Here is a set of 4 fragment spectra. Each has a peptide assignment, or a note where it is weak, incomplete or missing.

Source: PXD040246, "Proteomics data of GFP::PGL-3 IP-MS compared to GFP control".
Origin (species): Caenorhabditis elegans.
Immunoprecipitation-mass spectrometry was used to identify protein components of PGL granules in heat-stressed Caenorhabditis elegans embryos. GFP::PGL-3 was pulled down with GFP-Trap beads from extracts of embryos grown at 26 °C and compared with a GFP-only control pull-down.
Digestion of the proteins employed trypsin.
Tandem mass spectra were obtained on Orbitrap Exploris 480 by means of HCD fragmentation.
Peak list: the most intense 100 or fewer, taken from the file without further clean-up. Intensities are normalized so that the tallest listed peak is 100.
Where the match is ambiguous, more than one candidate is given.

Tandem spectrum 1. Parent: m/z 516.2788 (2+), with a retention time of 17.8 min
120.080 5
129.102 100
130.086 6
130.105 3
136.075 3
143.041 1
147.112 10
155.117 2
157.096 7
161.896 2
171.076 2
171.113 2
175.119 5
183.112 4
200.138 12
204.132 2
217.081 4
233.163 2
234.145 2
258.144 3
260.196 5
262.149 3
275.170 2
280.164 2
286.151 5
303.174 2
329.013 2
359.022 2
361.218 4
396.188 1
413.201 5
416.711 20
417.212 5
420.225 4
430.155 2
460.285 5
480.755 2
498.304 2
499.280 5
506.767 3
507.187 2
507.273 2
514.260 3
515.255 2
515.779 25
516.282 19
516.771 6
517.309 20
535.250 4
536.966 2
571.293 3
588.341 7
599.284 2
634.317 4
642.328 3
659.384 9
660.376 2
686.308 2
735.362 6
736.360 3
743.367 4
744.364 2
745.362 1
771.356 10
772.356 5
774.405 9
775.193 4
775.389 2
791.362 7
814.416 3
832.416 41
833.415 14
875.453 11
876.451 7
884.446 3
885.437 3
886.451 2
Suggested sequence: AKPTVDWSK
Estimated probability: 0.99
Error: -1.6 ppm; Intensity explained: 50%; Precursor neutral mass: 1030.543 Da
Assignments: 129.10 (y1-H2O), 130.09 (y1-NH3), 130.11 (y1-H2O iso1), 147.11 (y1), 183.11 (b2-NH3), 200.14 (b2), 234.15 (y2), 280.16 (b3-NH3), 413.20 (internal-PTVD), 416.71 (y7++), 417.21 (y7++ iso1), 420.23 (y3), 480.76 (y8++), 535.25 (y4), 634.32 (y5), 686.31 (internal-PTVDWS), 735.36 (y6), 736.36 (y6 iso1), 814.42 (y7-H2O), 832.42 (y7), 833.42 (y7 iso1), 885.44 (b8)

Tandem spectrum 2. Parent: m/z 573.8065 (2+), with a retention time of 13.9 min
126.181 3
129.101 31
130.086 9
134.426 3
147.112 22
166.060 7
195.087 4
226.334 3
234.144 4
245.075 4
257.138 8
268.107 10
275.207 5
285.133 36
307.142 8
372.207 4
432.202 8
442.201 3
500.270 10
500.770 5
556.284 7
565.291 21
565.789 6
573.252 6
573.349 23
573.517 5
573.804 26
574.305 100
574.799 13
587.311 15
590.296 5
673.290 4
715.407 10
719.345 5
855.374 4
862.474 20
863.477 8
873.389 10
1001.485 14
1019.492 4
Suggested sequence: FHFKPAQGSK
Estimated probability: 0.98
Error: +0.2 ppm; Intensity explained: 49%; Precursor neutral mass: 1145.598 Da
Assignments: 129.10 (y1-H2O), 130.09 (y1-NH3), 147.11 (y1), 234.14 (y2), 257.14 (a2), 285.13 (b2), 432.20 (b3), 500.27 (y9++), 500.77 (y9++ iso1), 565.29 (precursor-NH3++), 565.79 (precursor-NH3++ iso1), 573.80 (precursor++), 587.31 (y6), 715.41 (y7), 862.47 (y8), 863.48 (y8 iso1)

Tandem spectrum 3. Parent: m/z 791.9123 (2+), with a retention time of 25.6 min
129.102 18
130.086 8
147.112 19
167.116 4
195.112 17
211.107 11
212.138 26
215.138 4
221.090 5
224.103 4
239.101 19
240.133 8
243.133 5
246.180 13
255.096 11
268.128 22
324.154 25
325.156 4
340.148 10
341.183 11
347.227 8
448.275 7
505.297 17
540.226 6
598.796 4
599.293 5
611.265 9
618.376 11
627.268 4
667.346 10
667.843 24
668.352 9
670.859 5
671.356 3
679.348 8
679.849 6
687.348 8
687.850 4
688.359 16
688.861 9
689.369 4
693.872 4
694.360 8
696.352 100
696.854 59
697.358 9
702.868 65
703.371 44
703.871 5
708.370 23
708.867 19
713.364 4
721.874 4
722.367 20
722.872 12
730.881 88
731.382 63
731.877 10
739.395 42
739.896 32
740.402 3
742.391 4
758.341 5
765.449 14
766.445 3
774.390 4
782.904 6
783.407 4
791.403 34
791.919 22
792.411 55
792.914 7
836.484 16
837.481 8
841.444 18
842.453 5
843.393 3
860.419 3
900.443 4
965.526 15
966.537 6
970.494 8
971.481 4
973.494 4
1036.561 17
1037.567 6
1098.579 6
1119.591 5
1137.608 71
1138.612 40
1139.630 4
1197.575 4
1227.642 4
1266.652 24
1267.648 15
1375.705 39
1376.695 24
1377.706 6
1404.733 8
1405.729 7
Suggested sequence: KTSETAQRLNGYSK
Estimated probability: 0.75
Next best: other - 0.25
Precursor neutral mass: 1581.810 Da
Assignments: 129.10 (y1-H2O), 130.09 (y1-NH3), 147.11 (y1), 212.14 (b2-H2O), 782.90 (precursor-H2O++), 783.41 (precursor-H2O++ iso1), 791.92 (precursor++), 965.53 (y8), 966.54 (y8 iso1), 1036.56 (y9), 1037.57 (y9 iso1), 1119.59 (y10-H2O), 1137.61 (y10), 1138.61 (y10 iso1), 1266.65 (y11), 1267.65 (y11 iso1)

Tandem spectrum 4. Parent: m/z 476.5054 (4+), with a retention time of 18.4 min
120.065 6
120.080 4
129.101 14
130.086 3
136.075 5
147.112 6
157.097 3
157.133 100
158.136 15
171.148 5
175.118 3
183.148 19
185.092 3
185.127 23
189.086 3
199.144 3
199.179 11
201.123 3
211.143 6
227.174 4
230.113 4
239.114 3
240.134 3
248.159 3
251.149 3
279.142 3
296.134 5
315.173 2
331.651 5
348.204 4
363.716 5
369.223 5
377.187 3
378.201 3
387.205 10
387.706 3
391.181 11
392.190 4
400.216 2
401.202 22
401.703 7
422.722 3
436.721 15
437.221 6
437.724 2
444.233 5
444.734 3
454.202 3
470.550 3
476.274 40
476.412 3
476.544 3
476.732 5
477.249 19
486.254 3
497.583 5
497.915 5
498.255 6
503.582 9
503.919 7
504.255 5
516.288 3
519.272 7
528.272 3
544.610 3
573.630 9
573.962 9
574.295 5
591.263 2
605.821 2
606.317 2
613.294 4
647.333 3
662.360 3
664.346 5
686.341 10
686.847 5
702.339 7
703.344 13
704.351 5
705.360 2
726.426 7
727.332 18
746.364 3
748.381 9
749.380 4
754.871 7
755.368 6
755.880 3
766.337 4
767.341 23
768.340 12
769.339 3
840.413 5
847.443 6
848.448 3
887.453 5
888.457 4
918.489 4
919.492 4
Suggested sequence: no confident match
Precursor neutral mass: 1901.992 Da